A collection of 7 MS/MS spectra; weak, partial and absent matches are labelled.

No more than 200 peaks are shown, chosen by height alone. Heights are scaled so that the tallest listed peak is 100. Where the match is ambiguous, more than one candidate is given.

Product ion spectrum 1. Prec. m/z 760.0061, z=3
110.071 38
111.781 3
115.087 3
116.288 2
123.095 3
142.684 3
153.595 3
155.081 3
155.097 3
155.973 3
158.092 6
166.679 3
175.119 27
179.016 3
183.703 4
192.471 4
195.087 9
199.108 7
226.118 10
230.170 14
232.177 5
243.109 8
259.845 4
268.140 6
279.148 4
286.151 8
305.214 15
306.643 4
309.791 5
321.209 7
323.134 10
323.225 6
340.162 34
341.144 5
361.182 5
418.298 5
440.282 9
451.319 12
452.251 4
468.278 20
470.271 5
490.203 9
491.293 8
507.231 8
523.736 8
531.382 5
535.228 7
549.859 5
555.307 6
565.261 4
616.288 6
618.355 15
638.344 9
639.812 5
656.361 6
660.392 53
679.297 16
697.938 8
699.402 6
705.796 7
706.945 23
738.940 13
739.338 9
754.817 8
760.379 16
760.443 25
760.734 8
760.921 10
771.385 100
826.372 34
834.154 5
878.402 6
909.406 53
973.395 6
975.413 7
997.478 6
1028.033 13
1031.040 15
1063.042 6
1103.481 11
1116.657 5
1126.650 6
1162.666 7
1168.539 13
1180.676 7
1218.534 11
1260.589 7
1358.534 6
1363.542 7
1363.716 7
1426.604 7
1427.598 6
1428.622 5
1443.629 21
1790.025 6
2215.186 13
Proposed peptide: [+304.2071]-YSTDPENGHM[+15.9949]FNC[+45.9877]IQR
Match confidence: 90%
Alternative assignments: none found
Source protein: Glutathione S-transferase 3, mitochondrial (Mgst3, Q9CPU4)
Identified fragments:
- 110.071: imm H
- 158.092: y1-NH3
- 175.119: y1
- 286.151: y2-NH3
- 305.214: intact tag
- 323.134: internal-PEN-H2O
- 341.144: internal-PEN
- 440.282: a1
- 468.278: b1
- 535.228: internal-PENGH
- 555.307: b2
- 565.261: y4
- 638.344: b3-H2O
- 656.361: b3
- 679.297: y5
- 705.796: y11(2+)
- 771.385: b4
- 826.372: y6
- 909.406: y7-CH4SO
- 973.395: y7
- 997.478: b6
- 1103.481: y9-CH4SO
- 1168.539: b8
- 1443.629: y12-CH4SO

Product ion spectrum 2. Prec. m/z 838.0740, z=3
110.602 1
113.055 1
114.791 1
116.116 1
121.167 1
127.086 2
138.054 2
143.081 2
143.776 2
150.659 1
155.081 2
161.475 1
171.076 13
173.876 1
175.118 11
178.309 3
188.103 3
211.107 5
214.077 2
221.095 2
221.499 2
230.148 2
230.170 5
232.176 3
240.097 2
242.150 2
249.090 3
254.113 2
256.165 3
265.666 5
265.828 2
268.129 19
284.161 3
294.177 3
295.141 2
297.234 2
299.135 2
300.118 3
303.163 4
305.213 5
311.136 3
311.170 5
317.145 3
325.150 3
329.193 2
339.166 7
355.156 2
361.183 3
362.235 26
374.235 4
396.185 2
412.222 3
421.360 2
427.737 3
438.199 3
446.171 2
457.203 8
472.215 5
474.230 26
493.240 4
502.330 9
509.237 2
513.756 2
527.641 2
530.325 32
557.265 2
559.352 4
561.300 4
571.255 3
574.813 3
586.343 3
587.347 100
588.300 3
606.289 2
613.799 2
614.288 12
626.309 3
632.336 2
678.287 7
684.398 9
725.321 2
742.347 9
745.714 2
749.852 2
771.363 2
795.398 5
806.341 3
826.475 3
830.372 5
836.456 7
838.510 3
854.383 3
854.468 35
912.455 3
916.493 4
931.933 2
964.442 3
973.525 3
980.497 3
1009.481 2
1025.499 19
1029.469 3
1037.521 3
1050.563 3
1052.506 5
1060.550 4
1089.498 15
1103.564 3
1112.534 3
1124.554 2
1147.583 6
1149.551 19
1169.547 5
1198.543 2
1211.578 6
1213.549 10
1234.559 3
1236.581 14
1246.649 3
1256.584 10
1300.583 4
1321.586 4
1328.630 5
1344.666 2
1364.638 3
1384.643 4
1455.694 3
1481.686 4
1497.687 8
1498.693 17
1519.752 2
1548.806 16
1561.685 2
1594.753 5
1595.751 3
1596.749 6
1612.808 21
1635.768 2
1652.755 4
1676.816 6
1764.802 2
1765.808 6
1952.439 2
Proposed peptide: (+304.21)-GPAGPP(+15.99)GPP(+15.99)GASGSP(+15.99)GLQGM(+15.99)P(+15.99)GER
Match confidence: 70%
Alternative assignments: none found
Identified fragments:
- 127.086: internal-GP-CO
- 143.081: internal-P(+15.99)G-CO
- 155.081: internal-GP
- 171.076: internal-P(+15.99)G
- 175.118: y1
- 211.107: internal-PP(+15.99)
- 242.150: internal-LQ
- 268.129: internal-GPP(+15.99)
- 284.161: internal-P(+15.99)GL
- 300.118: internal-P(+15.99)GE
- 305.213: intact tag
- 311.136: y5(2+)
- 325.150: internal-GPP(+15.99)G
- 339.166: internal-AGPP(+15.99)
- 361.183: y3
- 362.235: b1
- 438.199: internal-P(+15.99)GPP(+15.99)G
- 446.171: internal-QGM(+15.99)P(+15.99)
- 457.203: y4-NH3
- 474.230: y4
- 493.240: internal-PAGPP(+15.99)G
- 502.330: a3
- 509.237: internal-P(+15.99)GPP(+15.99)GA
- 530.325: b3
- 557.265: y5-CH4SO
- 559.352: a4
- 587.347: b4
- 614.288: y6-CH4SO
- 678.287: y6
- 684.398: b5
- 742.347: y7-CH4SO
- 806.341: y7
- 826.475: a7
- 836.456: b7-H2O
- 854.468: b7
- 912.455: y9-CH4SO
- 1025.499: y10-CH4SO
- 1089.498: y10
- 1112.534: y11-CH4SO
- 1169.547: y12-CH4SO
- 1256.584: y13-CH4SO
- 1384.643: y15-CH4SO
- 1497.687: y16-CH4SO
- 1561.685: y16
- 1594.753: y17-CH4SO
- 1595.751: y17-CH4SO 13C
- 1764.802: y19-CH4SO

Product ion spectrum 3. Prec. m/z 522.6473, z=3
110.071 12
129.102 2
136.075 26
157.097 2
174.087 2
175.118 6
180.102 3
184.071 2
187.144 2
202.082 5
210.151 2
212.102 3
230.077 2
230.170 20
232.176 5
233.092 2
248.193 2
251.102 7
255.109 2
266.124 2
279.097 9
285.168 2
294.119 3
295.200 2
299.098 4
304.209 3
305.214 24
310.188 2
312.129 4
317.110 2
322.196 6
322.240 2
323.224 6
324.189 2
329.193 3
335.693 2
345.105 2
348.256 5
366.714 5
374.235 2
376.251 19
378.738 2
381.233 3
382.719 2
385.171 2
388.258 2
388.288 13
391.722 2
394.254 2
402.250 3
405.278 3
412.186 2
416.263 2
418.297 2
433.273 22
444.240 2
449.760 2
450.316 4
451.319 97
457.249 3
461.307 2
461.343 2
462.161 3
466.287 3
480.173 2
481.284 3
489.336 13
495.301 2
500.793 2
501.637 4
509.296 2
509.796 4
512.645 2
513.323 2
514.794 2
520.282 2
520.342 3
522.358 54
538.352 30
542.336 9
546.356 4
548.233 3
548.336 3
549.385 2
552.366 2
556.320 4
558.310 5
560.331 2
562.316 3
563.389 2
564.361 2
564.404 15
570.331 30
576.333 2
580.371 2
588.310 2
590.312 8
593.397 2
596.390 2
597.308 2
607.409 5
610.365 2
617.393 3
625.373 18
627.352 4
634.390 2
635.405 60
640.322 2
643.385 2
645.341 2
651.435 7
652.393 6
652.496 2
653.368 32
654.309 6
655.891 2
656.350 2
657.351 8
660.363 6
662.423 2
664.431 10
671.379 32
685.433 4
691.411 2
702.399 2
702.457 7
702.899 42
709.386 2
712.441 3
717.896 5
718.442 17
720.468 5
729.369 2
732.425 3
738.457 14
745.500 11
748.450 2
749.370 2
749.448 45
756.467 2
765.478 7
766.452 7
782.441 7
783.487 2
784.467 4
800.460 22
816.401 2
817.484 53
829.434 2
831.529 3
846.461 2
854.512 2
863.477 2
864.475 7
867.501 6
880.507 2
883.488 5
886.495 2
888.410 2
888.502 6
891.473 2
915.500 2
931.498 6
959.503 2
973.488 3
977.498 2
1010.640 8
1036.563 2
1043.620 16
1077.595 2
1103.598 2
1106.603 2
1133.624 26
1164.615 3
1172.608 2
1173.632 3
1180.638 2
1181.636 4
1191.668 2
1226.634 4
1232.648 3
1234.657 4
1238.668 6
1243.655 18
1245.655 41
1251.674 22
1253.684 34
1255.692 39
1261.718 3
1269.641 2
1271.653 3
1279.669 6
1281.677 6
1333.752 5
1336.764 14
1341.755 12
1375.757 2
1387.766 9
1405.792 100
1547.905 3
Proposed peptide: (+304.21)-AIGRDPNSK(+304.21)
Match confidence: 99%
Alternative assignments: none found
Theoretical neutral mass: 1564.9182 Da
Cleavages seen: 8 of 8
Source protein: Glutathione reductase, mitochondrial (Gsr, P47791)
Order not shown by the fragments: none
Identified fragments:
- 305.214: intact tag
- 348.256: a1
- 366.714: y4-NH3(2+)
- 376.251: b1
- 451.319: y1
- 461.343: a2
- 489.336: b2
- 514.794: b7(2+)
- 520.342: y2-H2O
- 538.352: y2
- 546.356: b3
- 558.310: b8(2+)
- 652.393: y3
- 685.433: b4-NH3
- 702.457: b4
- 732.425: y4-NH3
- 749.448: y4
- 800.460: b5-NH3
- 817.484: b5
- 846.461: y5-H2O
- 864.475: y5
- 1077.595: y7

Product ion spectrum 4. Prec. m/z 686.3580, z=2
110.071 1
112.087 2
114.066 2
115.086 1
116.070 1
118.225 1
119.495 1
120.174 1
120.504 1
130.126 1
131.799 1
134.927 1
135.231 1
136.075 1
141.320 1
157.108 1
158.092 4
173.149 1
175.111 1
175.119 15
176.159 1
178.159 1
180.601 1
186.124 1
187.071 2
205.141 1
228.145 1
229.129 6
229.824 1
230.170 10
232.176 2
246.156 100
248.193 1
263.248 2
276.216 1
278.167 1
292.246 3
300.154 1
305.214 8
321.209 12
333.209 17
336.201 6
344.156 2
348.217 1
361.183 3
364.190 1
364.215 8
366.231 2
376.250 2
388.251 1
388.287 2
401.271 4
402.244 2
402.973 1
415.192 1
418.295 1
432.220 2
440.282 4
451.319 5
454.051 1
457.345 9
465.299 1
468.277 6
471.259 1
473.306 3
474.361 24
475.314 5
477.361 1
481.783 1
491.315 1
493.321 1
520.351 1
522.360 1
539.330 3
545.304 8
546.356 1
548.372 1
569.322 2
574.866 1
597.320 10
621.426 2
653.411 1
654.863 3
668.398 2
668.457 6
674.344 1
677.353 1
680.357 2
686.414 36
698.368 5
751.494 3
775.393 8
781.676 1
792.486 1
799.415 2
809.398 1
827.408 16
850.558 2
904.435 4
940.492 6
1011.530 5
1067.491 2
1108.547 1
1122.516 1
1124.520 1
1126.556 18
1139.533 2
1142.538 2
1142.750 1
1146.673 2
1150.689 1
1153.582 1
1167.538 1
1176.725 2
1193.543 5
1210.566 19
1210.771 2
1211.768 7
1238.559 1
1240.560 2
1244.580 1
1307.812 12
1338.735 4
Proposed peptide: (+304.21)-YETELADAR
Match confidence: 99%
Alternative assignments: none found
Theoretical neutral mass: 1370.7002 Da
Cleavages seen: 8 of 8
Source protein: Lamin-B1 (Lmnb1, P14733)
Order not shown by the fragments: none
Identified fragments:
- 112.087: imm R-NH3
- 136.075: imm Y
- 157.108: y1-H2O
- 158.092: y1-NH3
- 175.119: y1
- 187.071: internal-AD
- 228.145: y2-H2O
- 229.129: y2-NH3
- 246.156: y2
- 300.154: internal-LAD
- 305.214: intact tag
- 344.156: y3-NH3
- 361.183: y3
- 415.192: y4-NH3
- 432.220: y4
- 440.282: a1
- 468.277: b1
- 545.304: y5
- 569.322: a2
- 597.320: b2
- 674.344: y6
- 677.353: p-H2O(2+)
- 680.357: b3-H2O
- 698.368: b3
- 775.393: y7
- 799.415: a4
- 809.398: b4-H2O
- 827.408: b4
- 904.435: y8
- 940.492: b5
- 1011.530: b6
- 1108.547: b7-H2O
- 1126.556: b7

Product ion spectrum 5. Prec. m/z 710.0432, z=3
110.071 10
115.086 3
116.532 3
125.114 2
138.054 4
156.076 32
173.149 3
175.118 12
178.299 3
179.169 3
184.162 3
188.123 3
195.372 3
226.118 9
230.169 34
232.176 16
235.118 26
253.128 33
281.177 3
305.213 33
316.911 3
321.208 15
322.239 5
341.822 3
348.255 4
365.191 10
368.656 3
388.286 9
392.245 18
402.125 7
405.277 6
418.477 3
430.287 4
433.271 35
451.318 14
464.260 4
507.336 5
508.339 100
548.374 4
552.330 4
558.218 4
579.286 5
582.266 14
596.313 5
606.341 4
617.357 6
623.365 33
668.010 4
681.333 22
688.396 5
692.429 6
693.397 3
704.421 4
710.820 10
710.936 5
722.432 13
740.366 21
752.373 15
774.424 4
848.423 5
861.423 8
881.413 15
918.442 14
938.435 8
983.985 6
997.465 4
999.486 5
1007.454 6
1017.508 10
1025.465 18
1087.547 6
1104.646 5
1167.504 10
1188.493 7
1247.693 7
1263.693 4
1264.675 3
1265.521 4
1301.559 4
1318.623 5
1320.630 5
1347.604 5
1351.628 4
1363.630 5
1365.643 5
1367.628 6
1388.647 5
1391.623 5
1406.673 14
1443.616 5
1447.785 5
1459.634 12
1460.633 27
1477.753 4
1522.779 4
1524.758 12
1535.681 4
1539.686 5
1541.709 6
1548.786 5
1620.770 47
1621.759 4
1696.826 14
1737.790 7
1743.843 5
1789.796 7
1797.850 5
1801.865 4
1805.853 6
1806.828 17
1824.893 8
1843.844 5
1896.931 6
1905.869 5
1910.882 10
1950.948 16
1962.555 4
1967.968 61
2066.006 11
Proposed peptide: [+304.2071]-QC[+45.9877]VAEGSPQRVN[+0.9840]GK[+304.2071]
Match confidence: 90%
Alternative assignments: none found
Source protein: Nidogen-1 (Nid1, P10493)
Identified fragments:
- 305.213: intact tag
- 405.277: a1
- 433.271: b1
- 451.318: y1
- 508.339: y2
- 552.330: y7(2+)
- 582.266: b2
- 596.313: internal-PQRVN[+0.9840]
- 606.341: y3-NH3
- 623.365: y3
- 681.333: b3
- 704.421: y4-H2O
- 722.432: y4
- 752.373: b4
- 848.423: y13(2+)
- 881.413: b5
- 938.435: b6
- 997.465: a7
- 1007.454: b7-H2O
- 1025.465: b7
- 1247.693: y9
- 1406.673: b10
- 1447.785: y11
- 1620.770: b12

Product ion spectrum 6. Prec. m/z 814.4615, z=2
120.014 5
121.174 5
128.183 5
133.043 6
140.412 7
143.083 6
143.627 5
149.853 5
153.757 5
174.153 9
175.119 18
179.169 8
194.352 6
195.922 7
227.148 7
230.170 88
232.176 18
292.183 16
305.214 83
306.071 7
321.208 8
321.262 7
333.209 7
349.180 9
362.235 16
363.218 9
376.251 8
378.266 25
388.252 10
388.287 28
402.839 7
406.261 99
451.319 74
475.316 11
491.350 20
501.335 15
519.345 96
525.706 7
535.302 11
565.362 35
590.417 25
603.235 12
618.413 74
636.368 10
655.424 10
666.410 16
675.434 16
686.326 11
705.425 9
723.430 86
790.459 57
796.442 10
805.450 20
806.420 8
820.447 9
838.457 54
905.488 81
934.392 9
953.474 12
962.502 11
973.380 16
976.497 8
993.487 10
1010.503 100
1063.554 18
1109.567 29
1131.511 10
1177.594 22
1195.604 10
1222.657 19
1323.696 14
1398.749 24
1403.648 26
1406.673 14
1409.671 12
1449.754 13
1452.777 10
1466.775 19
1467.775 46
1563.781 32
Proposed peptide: (+304.21)-TLVGDDGTNK(+304.21)
Match confidence: 99%
Alternative assignments: none found
Theoretical neutral mass: 1626.9074 Da
Cleavages seen: 9 of 9
Source protein: PAT complex subunit CCDC47 (Ccdc47, Q9D024)
Order not shown by the fragments: none
Identified fragments:
- 305.214: intact tag
- 378.266: a1
- 406.261: b1
- 451.319: y1
- 491.350: a2
- 501.335: b2-H2O
- 519.345: b2
- 565.362: y2
- 590.417: a3
- 618.413: b3
- 666.410: y3
- 675.434: b4
- 705.425: y4-H2O
- 723.430: y4
- 790.459: b5
- 805.450: p-H2O(2+)
- 820.447: y5-H2O
- 838.457: y5
- 905.488: b6
- 953.474: y6
- 962.502: b7
- 1010.503: y7
- 1063.554: b8
- 1109.567: y8
- 1177.594: b9
- 1222.657: y9

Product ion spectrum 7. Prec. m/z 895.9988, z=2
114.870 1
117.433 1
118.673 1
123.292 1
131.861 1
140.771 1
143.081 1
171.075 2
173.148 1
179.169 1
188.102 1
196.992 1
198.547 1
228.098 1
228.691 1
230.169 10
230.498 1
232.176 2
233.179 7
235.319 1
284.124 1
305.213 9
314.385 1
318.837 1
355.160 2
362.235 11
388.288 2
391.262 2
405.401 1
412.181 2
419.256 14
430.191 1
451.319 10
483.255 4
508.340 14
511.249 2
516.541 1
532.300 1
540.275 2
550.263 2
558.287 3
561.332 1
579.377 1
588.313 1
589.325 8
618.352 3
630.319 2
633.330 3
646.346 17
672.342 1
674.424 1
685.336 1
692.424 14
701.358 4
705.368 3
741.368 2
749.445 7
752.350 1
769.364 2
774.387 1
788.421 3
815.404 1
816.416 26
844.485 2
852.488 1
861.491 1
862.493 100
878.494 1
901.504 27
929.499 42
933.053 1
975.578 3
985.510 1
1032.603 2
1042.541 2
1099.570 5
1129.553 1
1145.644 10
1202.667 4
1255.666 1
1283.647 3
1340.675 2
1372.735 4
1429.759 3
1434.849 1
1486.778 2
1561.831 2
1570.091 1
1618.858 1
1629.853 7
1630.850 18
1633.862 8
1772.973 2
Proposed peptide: (+304.21)-GGP(+15.99)GGP(+15.99)GLP(+15.99)GP(+15.99)AGK(+304.21)
Match confidence: 90%
Alternative assignments: none found
Theoretical neutral mass: 1789.9820 Da
Cleavages seen: 13 of 13
Source protein: Collagen alpha-1(III) chain (Col3a1, P08121)
Order not shown by the fragments: none
Identified fragments:
- 143.081: internal-GP(+15.99)-CO
- 171.075: internal-GP(+15.99)
- 228.098: internal-GP(+15.99)G
- 284.124: internal-P(+15.99)GP(+15.99)
- 305.213: intact tag
- 355.160: internal-P(+15.99)GP(+15.99)A
- 362.235: b1
- 391.262: a2
- 412.181: internal-P(+15.99)GP(+15.99)AG
- 419.256: b2
- 451.319: y1
- 508.340: y2
- 511.249: internal-P(+15.99)GGP(+15.99)GL
- 532.300: b3
- 561.332: a4
- 579.377: y3
- 589.325: b4
- 618.352: a5
- 646.346: b5
- 692.424: y4
- 749.445: y5
- 788.421: a7
- 816.416: b7
- 862.493: y6
- 901.504: a8
- 929.499: b8
- 975.578: y7
- 1032.603: y8
- 1042.541: b9
- 1099.570: b10
- 1145.644: y9
- 1202.667: y10
- 1283.647: b12
- 1340.675: b13
- 1372.735: y12
- 1429.759: y13

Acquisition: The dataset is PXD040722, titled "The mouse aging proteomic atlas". The analysed material came from Mus musculus. Digestion protease: trypsin. MS used: Orbitrap Fusion Lumos.